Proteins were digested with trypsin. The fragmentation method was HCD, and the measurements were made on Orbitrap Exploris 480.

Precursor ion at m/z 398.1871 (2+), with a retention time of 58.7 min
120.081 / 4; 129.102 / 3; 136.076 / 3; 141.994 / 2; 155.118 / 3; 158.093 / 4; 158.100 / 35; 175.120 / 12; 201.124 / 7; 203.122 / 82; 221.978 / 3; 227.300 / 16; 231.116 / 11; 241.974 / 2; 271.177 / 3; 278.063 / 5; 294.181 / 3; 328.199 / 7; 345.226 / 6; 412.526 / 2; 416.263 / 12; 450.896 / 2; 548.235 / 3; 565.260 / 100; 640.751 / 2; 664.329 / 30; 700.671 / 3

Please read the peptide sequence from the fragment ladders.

The precursor ion at m/z 398.1871 carries charge 2+, so its neutral mass is 794.360 Da.

Reading the y ions from the C-terminus, with water plus a proton (19.018) as the start:
y1 175.120: +156.102 = R
y3 345.226: +170.106 = a gap that may be A + V, or G + L/I (this step gives no order)
y4 416.263: +71.037 = A
y5 565.260: +148.997 = C(+45.99)
y6 664.329: +99.069 = V
From the last y ion to the intact peptide (MH+): 131.04 = M

Putting the steps together: MVC[Methylthio]A[170.106]R. This is not a full sequence.

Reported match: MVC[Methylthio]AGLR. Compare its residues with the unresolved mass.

GL accounts for the 170.106 gap (calc. 170.106).
Calculated mass 794.360 Da; observed 794.360 Da.

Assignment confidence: confident
What each peak is: y1 at 175.120; y3 at 345.226; y4 at 416.263; y5 at 565.260; y6 at 664.329; b2 at 231.116; y1-NH3 at 158.093; y2-NH3 at 271.177; y3-NH3 at 328.199; y5-NH3 at 548.235; a2 at 203.122; internal C[Methylthio]AG at 278.063